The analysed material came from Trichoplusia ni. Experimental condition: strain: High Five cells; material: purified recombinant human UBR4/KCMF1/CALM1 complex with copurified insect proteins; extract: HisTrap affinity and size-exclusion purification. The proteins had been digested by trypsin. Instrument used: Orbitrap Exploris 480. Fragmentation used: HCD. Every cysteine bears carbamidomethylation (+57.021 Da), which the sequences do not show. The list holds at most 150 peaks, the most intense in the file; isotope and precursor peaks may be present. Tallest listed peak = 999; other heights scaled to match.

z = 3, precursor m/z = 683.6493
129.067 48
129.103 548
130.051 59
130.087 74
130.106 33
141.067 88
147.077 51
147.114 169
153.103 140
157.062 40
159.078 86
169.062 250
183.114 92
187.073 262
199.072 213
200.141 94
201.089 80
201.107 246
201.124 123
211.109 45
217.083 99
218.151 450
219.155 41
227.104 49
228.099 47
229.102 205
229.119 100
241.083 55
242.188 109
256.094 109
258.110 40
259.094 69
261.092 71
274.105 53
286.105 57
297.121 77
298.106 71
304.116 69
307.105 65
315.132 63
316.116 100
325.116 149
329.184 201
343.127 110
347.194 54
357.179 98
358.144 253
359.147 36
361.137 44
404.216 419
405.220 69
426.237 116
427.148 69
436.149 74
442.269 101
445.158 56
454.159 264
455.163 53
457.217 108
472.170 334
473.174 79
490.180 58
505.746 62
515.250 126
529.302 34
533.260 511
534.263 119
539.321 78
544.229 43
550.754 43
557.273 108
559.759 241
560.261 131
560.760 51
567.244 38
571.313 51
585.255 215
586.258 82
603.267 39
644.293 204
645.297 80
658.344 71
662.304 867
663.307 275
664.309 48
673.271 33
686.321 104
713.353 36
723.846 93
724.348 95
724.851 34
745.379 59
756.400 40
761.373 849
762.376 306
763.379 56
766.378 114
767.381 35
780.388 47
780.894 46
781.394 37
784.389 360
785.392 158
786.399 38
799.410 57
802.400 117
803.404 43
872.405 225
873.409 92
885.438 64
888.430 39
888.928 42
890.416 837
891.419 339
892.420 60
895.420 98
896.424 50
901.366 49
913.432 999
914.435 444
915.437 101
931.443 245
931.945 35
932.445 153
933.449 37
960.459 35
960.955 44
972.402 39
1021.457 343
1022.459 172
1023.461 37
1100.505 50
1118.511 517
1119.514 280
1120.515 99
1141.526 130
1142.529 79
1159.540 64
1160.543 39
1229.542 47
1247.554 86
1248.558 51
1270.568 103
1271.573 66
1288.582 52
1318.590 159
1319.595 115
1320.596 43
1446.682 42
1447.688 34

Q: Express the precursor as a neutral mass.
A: Using (m/z − 1.00728) × 3, the mass is 2047.926 Da.

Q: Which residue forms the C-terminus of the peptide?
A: It is lysine (K).

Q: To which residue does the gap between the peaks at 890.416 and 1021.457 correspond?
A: A residue mass of 131.040, that of methionine (M), matches the observed gap of 131.041.

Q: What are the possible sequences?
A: EGSSEIKAEPMEVEEGEAK, 0.99

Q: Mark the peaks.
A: 913.432 b9-H2O, 662.304 y6, 761.373 y7, 890.416 y8, 129.103 y1-H2O, 1118.511 y10, 533.260 y5, 218.151 y2, 914.435 b9-H2O iso1, 404.216 y4, 784.389 b8-H2O, 1021.457 y9, 891.419 y8 iso1, 472.170 b5-H2O, 762.376 y7 iso1, 1119.514 y10 iso1, 663.307 y6 iso1, 187.073 b2, 358.144 EPM internal, 169.062 b2-H2O, 201.107 PM-CO internal, 931.443 b9, 559.759 y10 2+, 872.405 y8-H2O, 585.255 b6-H2O, 199.072 SE-H2O internal, 229.102 PM internal, 644.293 y6-H2O, 329.184 y3-H2O, 1022.459 y9 iso1, 147.114 y1, 1318.590 y12, 785.392 b8-H2O iso1, 932.445 b9 iso1, 560.261 y10 2+ iso1, 1141.526 b11-H2O, 515.250 y5-H2O, 201.124 y2-NH3, 534.263 y5 iso1, 802.400 b8, 426.237 KAEP internal, 1319.595 y12 iso1, 343.127 b4-H2O, 242.188 IK internal, 256.094 b3-H2O, 457.217 b9-H2O 2+, 1270.568 b12-H2O, 915.437 b9-H2O iso2, 442.269 EIKA internal, 229.119 EV internal, 316.116 EEG internal, 1120.515 y10 iso2, 217.083 SE internal, 357.179 b7-H2O 2+, 724.348 y13 2+ iso1, 200.141 y2-H2O, 723.846 y13 2+, 873.409 y8-H2O iso1, 159.078 a2, 1247.554 y11, 586.258 PMEVE internal, 201.089 AE internal, 645.297 y6-H2O iso1, 473.174 b5-H2O iso1, 1142.529 b11-H2O iso1, 130.087 y1-NH3, 261.092 ME internal, 298.106 EEG-H2O internal, 304.116 SSE internal, 259.094 EE internal, 405.220 y4 iso1, 1271.573 b12-H2O iso1, 1159.540 b11, 505.746 b10-H2O 2+, 892.420 y8 iso2, 490.180 b5, 286.105 SSE-H2O internal, 763.379 y7 iso2, 445.158 EEGE internal, 241.083 EE-H2O internal, 347.194 y3, 274.105 b3, 1288.582 b12, 1248.558 y11 iso1, 560.760 y10 2+ iso2, 1100.505 y10-H2O, 227.104 EP internal, 664.309 y6 iso2, 780.388 y14 2+, 1229.542 y11-H2O, 780.894 y14 2+ iso1, 211.109 EV-H2O internal, 960.955 y18 2+ iso1, 361.137 b4, 550.754 y10-H2O 2+, 803.404 b8 iso1, 1320.596 y12 iso2, 888.928 y16 2+ iso1, 1446.682 y13, 219.155 y2 iso1, 258.110 GEA internal, 1160.543 b11 iso1, 603.267 b6, 888.430 y16 2+, 786.399 b8-H2O iso2, 781.394 y14 2+ iso2, 1023.461 y9 iso2, 933.449 b9 iso2, 713.353 b7-H2O, 359.147 EPM internal iso1, 960.459 y18 2+, 724.851 y13 2+ iso2, 1447.688 y13 iso1, 130.106 y1-H2O iso1

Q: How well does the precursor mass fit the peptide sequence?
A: The computed m/z is 683.6491; the error is therefore +0.2 ppm.

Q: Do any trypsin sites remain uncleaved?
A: 1: after K7.